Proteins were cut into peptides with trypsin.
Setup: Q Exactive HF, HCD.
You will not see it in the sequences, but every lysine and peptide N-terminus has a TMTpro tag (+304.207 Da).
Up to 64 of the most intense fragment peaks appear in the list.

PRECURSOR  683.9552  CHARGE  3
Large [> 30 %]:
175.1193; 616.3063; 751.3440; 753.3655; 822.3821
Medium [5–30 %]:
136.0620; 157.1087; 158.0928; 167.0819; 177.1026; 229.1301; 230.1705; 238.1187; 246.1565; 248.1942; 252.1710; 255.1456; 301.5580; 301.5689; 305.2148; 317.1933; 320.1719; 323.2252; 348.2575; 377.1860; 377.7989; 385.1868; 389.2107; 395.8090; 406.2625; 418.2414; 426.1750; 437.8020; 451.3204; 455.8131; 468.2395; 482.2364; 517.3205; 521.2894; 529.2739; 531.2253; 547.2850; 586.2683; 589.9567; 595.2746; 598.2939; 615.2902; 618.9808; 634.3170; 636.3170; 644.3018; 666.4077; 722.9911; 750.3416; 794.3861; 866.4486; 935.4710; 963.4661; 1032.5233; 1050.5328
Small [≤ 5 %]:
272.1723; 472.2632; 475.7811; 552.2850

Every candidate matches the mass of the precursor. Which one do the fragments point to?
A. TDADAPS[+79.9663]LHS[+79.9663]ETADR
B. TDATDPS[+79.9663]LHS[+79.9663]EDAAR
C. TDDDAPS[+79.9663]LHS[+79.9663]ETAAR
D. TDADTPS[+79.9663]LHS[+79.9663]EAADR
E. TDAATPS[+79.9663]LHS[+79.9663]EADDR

Answer: C
b and y ion matches: 3 for A, 5 for B, 11 for C, 3 for D and 3 for E.

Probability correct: 0.99
Labelled peaks:
- 175.1193: y1
- 246.1565: y2
- 317.1933: y3
- 418.2414: y4
- 547.2850: y5
- 426.1750: y7++
- 406.2625: b1
- 521.2894: b2
- 636.3170: b3
- 751.3440: b4
- 822.3821: b5
- 157.1087: y1-H2O
- 158.0928: y1-NH3
- 229.1301: y2-NH3
- 529.2739: y5-H2O
- 616.3063: y6-H3PO4
- 753.3655: y7-H3PO4
- 377.1860: y7-H3PO4++
- 866.4486: y8-H3PO4
- 794.3861: a5
- 305.2148: tag ion